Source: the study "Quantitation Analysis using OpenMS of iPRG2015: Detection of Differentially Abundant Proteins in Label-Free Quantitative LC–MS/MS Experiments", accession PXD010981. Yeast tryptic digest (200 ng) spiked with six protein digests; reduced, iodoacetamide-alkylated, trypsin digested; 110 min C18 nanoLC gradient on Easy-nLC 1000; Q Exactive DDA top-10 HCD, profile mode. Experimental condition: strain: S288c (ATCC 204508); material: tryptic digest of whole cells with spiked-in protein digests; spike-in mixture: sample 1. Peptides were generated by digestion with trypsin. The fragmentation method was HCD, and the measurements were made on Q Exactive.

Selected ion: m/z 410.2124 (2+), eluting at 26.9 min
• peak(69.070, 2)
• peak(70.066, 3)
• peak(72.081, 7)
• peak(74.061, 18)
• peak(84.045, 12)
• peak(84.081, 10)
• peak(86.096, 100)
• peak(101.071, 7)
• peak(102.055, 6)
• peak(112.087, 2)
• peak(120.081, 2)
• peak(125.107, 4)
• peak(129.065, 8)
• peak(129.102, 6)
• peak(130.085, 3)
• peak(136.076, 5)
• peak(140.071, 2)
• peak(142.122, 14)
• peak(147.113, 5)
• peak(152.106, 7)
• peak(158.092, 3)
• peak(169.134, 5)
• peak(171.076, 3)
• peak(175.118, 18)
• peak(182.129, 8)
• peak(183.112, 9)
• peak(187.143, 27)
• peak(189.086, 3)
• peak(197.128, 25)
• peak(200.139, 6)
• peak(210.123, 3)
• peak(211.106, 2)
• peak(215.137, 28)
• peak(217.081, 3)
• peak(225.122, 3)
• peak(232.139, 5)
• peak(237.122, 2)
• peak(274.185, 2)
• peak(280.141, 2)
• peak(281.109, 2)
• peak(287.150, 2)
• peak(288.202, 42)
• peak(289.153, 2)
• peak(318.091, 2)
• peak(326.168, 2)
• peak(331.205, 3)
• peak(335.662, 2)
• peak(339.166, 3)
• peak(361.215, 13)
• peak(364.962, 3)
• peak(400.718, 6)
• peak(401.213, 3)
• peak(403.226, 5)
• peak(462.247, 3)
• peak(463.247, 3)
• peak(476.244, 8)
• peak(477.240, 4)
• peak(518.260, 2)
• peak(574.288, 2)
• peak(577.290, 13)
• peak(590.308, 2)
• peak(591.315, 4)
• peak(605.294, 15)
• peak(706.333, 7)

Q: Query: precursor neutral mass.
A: 818.410 Da, obtained as 2 × (m/z − 1.00728).

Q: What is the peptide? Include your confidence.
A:
1. LTSDDIR, probability 99%

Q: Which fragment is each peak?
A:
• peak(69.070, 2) none
• peak(70.066, 3) none
• peak(72.081, 7) none
• peak(74.061, 18) Imm-T
• peak(84.045, 12) none
• peak(84.081, 10) none
• peak(86.096, 100) Imm-L/I
• peak(101.071, 7) none
• peak(102.055, 6) none
• peak(112.087, 2) Imm-R-NH3
• peak(120.081, 2) none
• peak(125.107, 4) none
• peak(129.065, 8) none
• peak(129.102, 6) none
• peak(130.085, 3) none
• peak(136.076, 5) none
• peak(140.071, 2) none
• peak(142.122, 14) none
• peak(147.113, 5) none
• peak(152.106, 7) none
• peak(158.092, 3) y1-NH3
• peak(169.134, 5) none
• peak(171.076, 3) internal TS-H2O
• peak(175.118, 18) y1
• peak(182.129, 8) none
• peak(183.112, 9) none
• peak(187.143, 27) a2
• peak(189.086, 3) internal TS
• peak(197.128, 25) b2-H2O
• peak(200.139, 6) none
• peak(210.123, 3) none
• peak(211.106, 2) none
• peak(215.137, 28) b2
• peak(217.081, 3) none
• peak(225.122, 3) none
• peak(232.139, 5) none
• peak(237.122, 2) none
• peak(274.185, 2) none
• peak(280.141, 2) none
• peak(281.109, 2) none
• peak(287.150, 2) none
• peak(288.202, 42) y2
• peak(289.153, 2) none
• peak(318.091, 2) internal SDD
• peak(326.168, 2) none
• peak(331.205, 3) none
• peak(335.662, 2) none
• peak(339.166, 3) none
• peak(361.215, 13) none
• peak(364.962, 3) none
• peak(400.718, 6) none
• peak(401.213, 3) prec-H2O++
• peak(403.226, 5) y3
• peak(462.247, 3) none
• peak(463.247, 3) none
• peak(476.244, 8) none
• peak(477.240, 4) none
• peak(518.260, 2) y4
• peak(574.288, 2) none
• peak(577.290, 13) none
• peak(590.308, 2) none
• peak(591.315, 4) none
• peak(605.294, 15) y5
• peak(706.333, 7) y6

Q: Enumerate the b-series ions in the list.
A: b2.

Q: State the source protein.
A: Pyruvate carboxylase 2 (PYC2, P32327), residues 917 to 923.

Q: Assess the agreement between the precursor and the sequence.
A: By calculation the m/z is 410.2140, which means an error of -3.8 ppm.